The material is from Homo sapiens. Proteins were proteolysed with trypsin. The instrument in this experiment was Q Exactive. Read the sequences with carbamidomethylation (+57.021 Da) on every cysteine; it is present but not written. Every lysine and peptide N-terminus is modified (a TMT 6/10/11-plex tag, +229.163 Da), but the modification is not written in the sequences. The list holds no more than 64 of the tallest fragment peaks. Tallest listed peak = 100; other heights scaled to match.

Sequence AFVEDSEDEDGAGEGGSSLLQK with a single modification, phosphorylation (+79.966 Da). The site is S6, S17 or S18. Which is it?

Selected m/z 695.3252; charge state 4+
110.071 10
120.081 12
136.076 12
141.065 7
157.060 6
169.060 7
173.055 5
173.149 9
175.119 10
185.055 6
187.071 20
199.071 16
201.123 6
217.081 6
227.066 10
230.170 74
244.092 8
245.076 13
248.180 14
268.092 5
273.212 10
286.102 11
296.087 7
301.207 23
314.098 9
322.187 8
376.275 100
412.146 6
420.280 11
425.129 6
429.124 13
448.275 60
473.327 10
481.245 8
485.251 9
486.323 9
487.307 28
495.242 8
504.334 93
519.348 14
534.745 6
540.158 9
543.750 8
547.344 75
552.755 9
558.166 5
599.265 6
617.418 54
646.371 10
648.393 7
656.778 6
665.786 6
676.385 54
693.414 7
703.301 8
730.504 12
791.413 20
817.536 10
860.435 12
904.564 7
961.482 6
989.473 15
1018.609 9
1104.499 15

The location is S6: AFVEDS(ph)EDEDGAGEGGSSLLQK. Modification at S6 explains y6 at 904.564 and y8 at 1018.609; modification at S17 does not. For y5 at 817.536, y6 at 904.564 and y8 at 1018.609, S6 gives a match and placement on S18 gives none.

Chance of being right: 0.99
Peak assignments: Imm-F = 120.081; GE-H2O internal = 169.060; DG internal = 173.055; GE internal = 187.071; SL internal = 201.123; ED-CO internal = 217.081; ED-H2O internal = 227.066; whole tag = 230.170; DGA internal = 244.092; ED internal = 245.076; a1 = 273.212; b1 = 301.207; y1 = 376.275; a2 = 420.280; b2 = 448.275; y2-H2O = 486.323; y2-NH3 = 487.307; y2 = 504.334; a3 = 519.348; b3 = 547.344; y3 = 617.418; a4 = 648.393; b4 = 676.385; y4 = 730.504; b5 = 791.413; y5 = 817.536; b6-H3PO4 = 860.435; y6 = 904.564; b7-H3PO4 = 989.473; y8 = 1018.609; b8-H3PO4 = 1104.499